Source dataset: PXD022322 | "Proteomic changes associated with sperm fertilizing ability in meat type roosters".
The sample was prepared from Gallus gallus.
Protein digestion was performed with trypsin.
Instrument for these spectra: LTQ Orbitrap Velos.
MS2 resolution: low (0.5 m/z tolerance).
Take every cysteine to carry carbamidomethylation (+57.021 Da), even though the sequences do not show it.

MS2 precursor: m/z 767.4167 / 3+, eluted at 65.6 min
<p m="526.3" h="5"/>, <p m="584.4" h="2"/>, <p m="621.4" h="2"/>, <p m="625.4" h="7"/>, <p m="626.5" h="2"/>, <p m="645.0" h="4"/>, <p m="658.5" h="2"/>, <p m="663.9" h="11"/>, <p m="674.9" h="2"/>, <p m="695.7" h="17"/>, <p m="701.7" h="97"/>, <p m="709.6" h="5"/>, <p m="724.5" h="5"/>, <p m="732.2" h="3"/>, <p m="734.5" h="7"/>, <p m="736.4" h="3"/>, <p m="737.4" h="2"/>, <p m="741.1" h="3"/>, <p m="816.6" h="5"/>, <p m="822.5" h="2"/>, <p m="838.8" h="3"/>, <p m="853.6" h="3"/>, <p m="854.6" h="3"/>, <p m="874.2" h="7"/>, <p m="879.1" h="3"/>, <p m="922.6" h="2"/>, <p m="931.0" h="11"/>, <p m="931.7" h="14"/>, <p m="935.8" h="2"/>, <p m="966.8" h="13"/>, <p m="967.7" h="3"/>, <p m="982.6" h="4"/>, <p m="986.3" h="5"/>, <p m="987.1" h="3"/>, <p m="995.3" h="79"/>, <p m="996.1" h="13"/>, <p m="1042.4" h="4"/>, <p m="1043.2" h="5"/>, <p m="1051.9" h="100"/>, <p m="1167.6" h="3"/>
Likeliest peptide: VVIGANDLTHLGQEVEVHTIR [0.99]
Modifications: none; Monoisotopic mass: 2299.2284 Da; Precursor mass error: -0.1 ppm; Matched intensity: 80%; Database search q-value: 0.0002
Peak annotations: y4 (526.3) | y5 +V (625.4) | y7 +VE (853.6) | y8 +E (982.6) | y10 +GQ (1167.6) | y14++ (816.6) | y15++ +D (874.2) | y16++ +N (931.0) | y17++ +A (966.8) | y18++ +G (995.3) | y18+++ (663.9) | y19++ +I (1051.9) | y19+++ (701.7) | b14++ (724.5) | y6-H2O (736.4) | y19-H2O+++ or y19-NH3+++ (695.7) | y5 isotope (626.5)